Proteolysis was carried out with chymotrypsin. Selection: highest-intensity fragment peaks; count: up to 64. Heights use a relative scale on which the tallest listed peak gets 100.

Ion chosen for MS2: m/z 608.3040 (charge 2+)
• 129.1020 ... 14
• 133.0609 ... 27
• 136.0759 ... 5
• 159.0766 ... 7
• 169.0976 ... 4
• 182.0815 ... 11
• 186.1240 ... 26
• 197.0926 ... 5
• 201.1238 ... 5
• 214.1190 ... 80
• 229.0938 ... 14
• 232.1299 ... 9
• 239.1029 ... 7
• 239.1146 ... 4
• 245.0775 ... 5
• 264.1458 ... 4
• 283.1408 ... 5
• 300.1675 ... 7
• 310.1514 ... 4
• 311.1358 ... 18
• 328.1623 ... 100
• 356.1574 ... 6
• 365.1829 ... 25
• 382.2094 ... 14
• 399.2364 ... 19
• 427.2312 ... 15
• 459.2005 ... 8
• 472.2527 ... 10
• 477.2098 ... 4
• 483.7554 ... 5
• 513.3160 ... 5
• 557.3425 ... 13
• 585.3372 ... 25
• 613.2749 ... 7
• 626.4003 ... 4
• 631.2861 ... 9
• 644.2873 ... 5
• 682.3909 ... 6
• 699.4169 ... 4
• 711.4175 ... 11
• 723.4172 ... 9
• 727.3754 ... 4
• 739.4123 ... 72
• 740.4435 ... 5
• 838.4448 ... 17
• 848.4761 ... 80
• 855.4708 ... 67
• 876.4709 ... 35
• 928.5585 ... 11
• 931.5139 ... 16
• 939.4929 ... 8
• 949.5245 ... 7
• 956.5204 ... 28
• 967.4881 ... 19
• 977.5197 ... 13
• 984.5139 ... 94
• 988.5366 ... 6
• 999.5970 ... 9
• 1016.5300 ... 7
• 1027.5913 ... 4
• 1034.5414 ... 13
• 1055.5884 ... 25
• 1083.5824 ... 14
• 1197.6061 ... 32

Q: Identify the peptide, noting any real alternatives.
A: VSRELPGHTGY (fairly high, 90%)

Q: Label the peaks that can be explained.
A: 182.0815 y(1) +Y, 239.1029 y(2) +G, 477.2098 y(4) +HT, 631.2861 y(6) +PG, 472.2527 b(4), 585.3372 b(5) +L, 682.3909 b(6) +P, 739.4123 b(7) +G, 876.4709 b(8) +H, 977.5197 b(9) +T, 1034.5414 b(10) +G, 459.2005 y(4)-H2O, 613.2749 y(6)-H2O, 169.0976 b(2)-H2O, 1016.5300 b(10)-H2O, 557.3425 a(5), 711.4175 a(7), 848.4761 a(8), 949.5245 a(9), 399.2364 int(REL), 136.0759 imm(Y)

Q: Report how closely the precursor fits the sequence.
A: Theory gives m/z 608.3095; the error is then -9.0 ppm.